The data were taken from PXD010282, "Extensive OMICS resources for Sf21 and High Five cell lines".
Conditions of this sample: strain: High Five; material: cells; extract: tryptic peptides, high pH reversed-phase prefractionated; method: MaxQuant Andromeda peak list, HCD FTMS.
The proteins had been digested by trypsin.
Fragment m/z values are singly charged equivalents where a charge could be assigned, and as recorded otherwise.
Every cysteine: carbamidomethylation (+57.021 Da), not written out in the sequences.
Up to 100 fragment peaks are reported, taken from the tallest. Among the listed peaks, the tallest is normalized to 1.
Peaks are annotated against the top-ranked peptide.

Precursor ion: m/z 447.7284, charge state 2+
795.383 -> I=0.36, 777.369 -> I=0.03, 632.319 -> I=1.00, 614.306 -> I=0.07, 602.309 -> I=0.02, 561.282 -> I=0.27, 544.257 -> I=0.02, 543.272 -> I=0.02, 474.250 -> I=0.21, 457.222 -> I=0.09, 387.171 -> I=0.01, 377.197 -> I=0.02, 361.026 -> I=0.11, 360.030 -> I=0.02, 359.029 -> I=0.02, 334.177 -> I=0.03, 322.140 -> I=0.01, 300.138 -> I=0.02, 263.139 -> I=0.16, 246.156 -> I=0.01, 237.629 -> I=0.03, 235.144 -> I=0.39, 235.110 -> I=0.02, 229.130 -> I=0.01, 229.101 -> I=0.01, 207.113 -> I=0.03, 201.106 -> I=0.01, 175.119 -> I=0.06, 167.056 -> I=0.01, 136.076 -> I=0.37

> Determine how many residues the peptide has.
Its length is 8 residues.

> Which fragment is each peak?
imm. Y	136.076
y1	175.119
int. PM-CO	201.106
int. YA-CO	207.113
int. PM	229.101
y2-NH3	229.130
int. YA	235.110
a2	235.144
y4++	237.629
y2	246.156
b2	263.139
int. PMA	300.138
int. YAS	322.140
b3	334.177
y3	377.197
int. ASPM	387.171
y4-NH3	457.222
y4	474.250
y5-H2O	543.272
y5-NH3	544.257
y5	561.282
y6-H2O	614.306
y6	632.319
y7-H2O	777.369
y7	795.383

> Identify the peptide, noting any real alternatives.
1) VYASPMAR (confidence 99%)

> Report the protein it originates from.
dihydrolipoyllysine-residue acetyltransferase (SFRICE_021800, A0A2H1W3Q8, Spodoptera frugiperda), residues 212 to 219 (other genes whose proteins hold it: 2).